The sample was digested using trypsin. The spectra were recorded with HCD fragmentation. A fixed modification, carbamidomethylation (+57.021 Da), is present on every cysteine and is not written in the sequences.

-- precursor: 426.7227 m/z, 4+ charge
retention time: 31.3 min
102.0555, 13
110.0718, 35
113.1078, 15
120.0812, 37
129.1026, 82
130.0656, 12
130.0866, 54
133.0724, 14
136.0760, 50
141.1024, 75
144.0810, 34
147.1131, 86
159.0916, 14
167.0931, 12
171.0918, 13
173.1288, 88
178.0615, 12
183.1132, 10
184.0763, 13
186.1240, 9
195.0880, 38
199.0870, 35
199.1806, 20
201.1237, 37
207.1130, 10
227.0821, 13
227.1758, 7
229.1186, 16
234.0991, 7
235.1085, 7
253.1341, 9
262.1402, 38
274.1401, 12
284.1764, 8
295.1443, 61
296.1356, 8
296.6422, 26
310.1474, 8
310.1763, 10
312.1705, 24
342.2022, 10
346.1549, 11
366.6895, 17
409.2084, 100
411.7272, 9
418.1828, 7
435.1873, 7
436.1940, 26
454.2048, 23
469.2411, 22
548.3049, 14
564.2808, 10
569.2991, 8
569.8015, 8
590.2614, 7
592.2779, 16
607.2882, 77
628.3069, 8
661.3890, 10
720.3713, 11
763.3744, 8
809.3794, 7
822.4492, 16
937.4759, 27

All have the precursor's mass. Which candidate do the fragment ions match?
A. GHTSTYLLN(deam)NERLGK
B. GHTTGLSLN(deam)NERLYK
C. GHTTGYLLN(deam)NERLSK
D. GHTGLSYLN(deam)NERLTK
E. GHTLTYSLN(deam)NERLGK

Answer: B
Match counts for b and y ions: 3 for A, 10 for B, 4 for C, 3 for D and 3 for E.

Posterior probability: 99%
Peak annotations:
immonium E: 102.0555
immonium H: 110.0718
y1-H2O: 129.1026
y1-NH3: 130.0866
immonium Y: 136.0760
y1: 147.1131
a2: 167.0931
b2: 195.0880
b3: 296.1356
y2: 310.1763
y6²⁺: 411.7272
b5-H2O: 436.1940
b5: 454.2048
y7²⁺: 469.2411
y9²⁺: 569.2991
y9²⁺ 13C: 569.8015
y6: 822.4492
y7: 937.4759